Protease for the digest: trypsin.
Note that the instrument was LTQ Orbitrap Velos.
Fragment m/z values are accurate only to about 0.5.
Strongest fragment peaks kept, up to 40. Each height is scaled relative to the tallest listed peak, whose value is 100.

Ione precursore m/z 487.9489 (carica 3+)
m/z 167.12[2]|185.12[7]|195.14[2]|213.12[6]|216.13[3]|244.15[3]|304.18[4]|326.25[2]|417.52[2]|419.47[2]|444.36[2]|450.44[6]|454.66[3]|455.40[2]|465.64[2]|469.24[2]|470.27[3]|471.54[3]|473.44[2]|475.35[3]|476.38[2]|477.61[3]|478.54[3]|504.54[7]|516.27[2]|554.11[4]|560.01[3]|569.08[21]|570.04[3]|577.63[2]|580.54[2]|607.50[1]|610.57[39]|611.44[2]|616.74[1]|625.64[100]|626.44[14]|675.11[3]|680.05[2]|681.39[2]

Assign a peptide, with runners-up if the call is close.
(ac)-AVLEVAGVHNVLAK (0.85)

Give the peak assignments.
ion	m/z
a2	185.12
b2-H2O	195.14
b2	213.12
b3	326.25
y8^2	419.47
b4	455.40
y10^2	504.54
y11^2	569.08
y12^2	625.64
y13^2	675.11

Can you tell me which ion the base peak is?
At m/z 625.64 the ion is y12^2, which denotes the last 12 residues (LEVAGVHNVLAK), charge 2+.

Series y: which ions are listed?
y8, y10, y11, y12 and y13.

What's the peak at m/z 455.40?
The signal at m/z 455.40 is annotated b4: the first 4 residues (AVLE), charge 1+.